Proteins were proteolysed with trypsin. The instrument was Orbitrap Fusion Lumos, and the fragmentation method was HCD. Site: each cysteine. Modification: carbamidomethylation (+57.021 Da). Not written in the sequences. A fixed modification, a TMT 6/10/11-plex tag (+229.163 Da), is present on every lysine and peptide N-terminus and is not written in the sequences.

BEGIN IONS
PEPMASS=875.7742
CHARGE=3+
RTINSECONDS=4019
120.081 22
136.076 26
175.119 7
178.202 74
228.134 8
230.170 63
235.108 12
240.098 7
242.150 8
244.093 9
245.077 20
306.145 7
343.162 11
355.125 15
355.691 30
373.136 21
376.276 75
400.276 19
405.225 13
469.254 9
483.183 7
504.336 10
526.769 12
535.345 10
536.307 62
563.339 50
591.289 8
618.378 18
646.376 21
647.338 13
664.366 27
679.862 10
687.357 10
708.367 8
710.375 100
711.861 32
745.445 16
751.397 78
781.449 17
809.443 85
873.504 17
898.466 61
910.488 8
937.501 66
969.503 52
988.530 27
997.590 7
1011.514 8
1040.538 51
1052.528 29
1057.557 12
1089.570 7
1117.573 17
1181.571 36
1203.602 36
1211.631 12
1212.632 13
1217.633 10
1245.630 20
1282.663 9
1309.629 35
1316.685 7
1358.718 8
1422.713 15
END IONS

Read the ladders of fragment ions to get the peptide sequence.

The precursor ion (m/z 875.7742, charge 3+) has a neutral mass of 2624.301 Da.

y-ion series, C-terminus onward, starting at 19.018 (water plus a proton):
y1 376.276: +357.258 = K(+229.16)
y2 536.307: +160.031 = C(+57.02)
y3 664.366: +128.059 = Q
y4 751.397: +87.031 = S
y5 898.466: +147.069 = F
y6 969.503: +71.037 = A
y7 1040.538: +71.035 = A
y8 1203.602: +163.064 = Y
y9 1316.685: +113.083 = L/I
MH+ - last y ion: 1308.62 = a gap of unknown composition

Take a proton (1.007) as the start and read the b series from the N-terminus:
b2 400.276: +399.269 = possibly A + V, or G + L/I, after taking off the terminal +229.16 (order not shown)
b3 563.339: +163.063 = Y
b4 710.375: +147.036 = M(+15.99)
b5 809.443: +99.068 = V
b6 937.501: +128.058 = Q
b7 1052.528: +115.027 = D
b8 1181.571: +129.043 = E
b9 1309.629: +128.058 = Q
b10 1422.713: +113.084 = L/I

Partial sequence: [gap 399.269]YM[Oxidation]VQDEQLYAAFSQCK. Read L as L or I.

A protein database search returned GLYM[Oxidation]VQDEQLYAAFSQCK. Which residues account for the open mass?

399.269: [TMT6plex]-GL, 399.268 by calculation
The whole peptide comes to 2624.302 Da, against 2624.301 measured.

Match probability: 99%
Labelled peaks:
  120.081 Imm-F
  136.076 Imm-Y
  228.134 internal VQ
  230.170 tag ion
  235.108 internal YA
  242.150 internal QL
  244.093 internal QD
  245.077 internal DE
  306.145 internal YAA
  343.162 internal VQD
  355.125 internal QDE-H2O
  373.136 internal QDE
  376.276 y1
  400.276 b2
  535.345 a3
  536.307 y2
  563.339 b3
  646.376 b4-CH4SO
  647.338 y3-NH3
  664.366 y3
  710.375 b4
  745.445 b5-CH4SO
  751.397 y4
  781.449 a5
  809.443 b5
  873.504 b6-CH4SO
  898.466 y5
  937.501 b6
  969.503 y6
  988.530 b7-CH4SO
  1040.538 y7
  1052.528 b7
  1117.573 b8-CH4SO
  1181.571 b8
  1203.602 y8
  1245.630 b9-CH4SO
  1309.629 b9
  1316.685 y9
  1358.718 b10-CH4SO
  1422.713 b10